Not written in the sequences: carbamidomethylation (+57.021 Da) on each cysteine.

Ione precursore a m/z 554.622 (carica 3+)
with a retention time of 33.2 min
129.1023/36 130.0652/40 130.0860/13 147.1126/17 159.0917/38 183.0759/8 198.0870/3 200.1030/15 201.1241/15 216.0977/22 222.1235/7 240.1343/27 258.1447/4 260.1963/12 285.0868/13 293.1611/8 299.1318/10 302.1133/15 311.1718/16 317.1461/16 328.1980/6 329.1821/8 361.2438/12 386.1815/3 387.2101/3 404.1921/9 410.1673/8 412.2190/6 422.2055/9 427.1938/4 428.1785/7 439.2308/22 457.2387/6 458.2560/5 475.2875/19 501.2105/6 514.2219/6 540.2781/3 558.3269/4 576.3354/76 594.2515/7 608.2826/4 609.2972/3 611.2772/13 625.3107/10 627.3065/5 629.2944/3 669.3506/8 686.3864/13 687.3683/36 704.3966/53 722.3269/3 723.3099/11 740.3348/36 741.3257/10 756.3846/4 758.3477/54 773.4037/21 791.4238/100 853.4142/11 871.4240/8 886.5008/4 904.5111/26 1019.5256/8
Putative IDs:
* EKAQWDLSQTNTIK [very high]
Modified residues: none | Molecular formula: C72H116N20O25 | From protein: Yeast cell wall synthesis Kre9/Knh1-like N-terminal domain-containing protein (SMACR_01108, A0A8S8ZQT2) | Position in protein: 25-38 | Protein's organism: Sordaria macrospora | Observed mass: 1660.844 Da
Fragment assignments:
y1-H2O	129.1023
y1-NH3	130.0860
y1	147.1126
imm W	159.0917
internal SQ-H2O	198.0870
internal AQ	200.1030
internal LS	201.1241
internal SQ	216.0977
b2-H2O	240.1343
b2	258.1447
y2	260.1963
internal WD	302.1133
b3-H2O	311.1718
internal SQT	317.1461
internal KAQ	328.1980
b3	329.1821
y3	361.2438
internal AQW	386.1815
y7-H2O^2	387.2101
b4-H2O	439.2308
b4	457.2387
y4-NH3	458.2560
y4	475.2875
internal AQWD	501.2105
y5-H2O	558.3269
y5	576.3354
b5-H2O	625.3107
y6-H2O	686.3864
y6-NH3	687.3683
y6	704.3966
b6-H2O	740.3348
b6-NH3	741.3257
b6	758.3477
y7	791.4238
b7-H2O	853.4142
b7	871.4240
y8-H2O	886.5008
y8	904.5111
y9	1019.5256

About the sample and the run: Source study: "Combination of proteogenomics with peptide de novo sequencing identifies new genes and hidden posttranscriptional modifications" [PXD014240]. The material is from Sordaria macrospora. Sample conditions: strain: R19027 (wild type); genotype: wild type; genome: PRJNA391581; material: mycelium; time: 7 days; medium: BMM liquid medium; method: trypsin digestion, pH 8. Proteolysis was carried out with trypsin.